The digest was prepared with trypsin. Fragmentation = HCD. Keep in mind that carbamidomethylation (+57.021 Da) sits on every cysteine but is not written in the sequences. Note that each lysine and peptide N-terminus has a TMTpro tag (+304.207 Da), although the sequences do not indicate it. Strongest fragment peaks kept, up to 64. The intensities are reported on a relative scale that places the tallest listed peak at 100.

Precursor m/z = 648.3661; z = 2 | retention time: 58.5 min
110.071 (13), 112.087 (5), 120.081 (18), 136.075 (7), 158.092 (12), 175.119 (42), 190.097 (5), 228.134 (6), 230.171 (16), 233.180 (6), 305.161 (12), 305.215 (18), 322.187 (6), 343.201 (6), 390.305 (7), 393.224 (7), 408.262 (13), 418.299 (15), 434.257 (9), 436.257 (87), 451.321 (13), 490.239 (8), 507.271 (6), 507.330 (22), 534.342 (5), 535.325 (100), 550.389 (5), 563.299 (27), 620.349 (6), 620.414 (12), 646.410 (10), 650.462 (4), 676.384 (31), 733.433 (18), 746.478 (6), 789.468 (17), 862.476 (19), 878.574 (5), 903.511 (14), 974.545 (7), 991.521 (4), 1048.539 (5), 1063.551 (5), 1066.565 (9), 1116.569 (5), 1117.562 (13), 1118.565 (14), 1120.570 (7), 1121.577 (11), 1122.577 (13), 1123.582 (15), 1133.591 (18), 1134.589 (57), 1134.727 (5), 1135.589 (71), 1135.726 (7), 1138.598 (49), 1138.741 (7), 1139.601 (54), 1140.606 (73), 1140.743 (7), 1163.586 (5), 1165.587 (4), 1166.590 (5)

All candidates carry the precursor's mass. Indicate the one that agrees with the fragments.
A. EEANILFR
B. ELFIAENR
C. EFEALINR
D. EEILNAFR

Best fit: D

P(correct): 0.99
Fragment annotation: 112.087 (imm(R-17)); 120.081 (imm(F)); 158.092 (y1-17); 175.119 (y1); 305.161 (y2-17); 305.215 (intact tag); 322.187 (y2); 393.224 (y3); 434.257 (b1); 490.239 (y4-17); 507.271 (y4); 563.299 (b2); 620.349 (y5); 676.384 (b3); 733.433 (y6); 789.468 (b4); 862.476 (y7); 903.511 (b5); 974.545 (b6)